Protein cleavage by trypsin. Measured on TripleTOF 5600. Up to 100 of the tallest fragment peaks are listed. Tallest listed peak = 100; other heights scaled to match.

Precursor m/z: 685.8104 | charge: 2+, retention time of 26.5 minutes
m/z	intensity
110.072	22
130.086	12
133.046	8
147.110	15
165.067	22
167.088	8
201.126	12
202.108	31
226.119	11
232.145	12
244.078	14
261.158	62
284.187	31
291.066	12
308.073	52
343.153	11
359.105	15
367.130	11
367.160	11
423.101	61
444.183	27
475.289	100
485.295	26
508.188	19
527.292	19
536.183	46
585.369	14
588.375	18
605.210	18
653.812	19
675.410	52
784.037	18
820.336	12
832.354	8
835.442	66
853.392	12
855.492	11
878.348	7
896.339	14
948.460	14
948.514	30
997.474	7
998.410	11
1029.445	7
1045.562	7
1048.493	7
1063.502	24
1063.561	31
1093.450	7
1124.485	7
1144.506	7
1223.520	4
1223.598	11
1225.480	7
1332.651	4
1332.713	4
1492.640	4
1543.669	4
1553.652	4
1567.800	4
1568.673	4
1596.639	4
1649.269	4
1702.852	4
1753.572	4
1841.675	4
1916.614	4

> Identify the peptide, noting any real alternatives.
M[+15.9949]C[+57.0215]DLC[+57.0215]SITLNK
Certainty: near certain

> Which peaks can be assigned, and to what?
* 475.289 = y4
* 835.442 = y7
* 261.158 = y2
* 423.101 = b3
* 308.073 = b2
* 675.410 = y6
* 536.183 = b4
* 1063.561 = y9
* 948.514 = y8
* 653.812 = precursor-CH4SO 2+
* 588.375 = y5
* 147.110 = y1
* 359.105 = b3-CH4SO
* 244.078 = b2-CH4SO
* 896.339 = b7
* 130.086 = y1-NH3
* 201.126 = int(SI)
* 1223.598 = y10
* 1045.562 = y9-H2O

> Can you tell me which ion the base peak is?
The peak at m/z 475.289 comes from y4, that is, the last 4 residues (TLNK), charge 1+.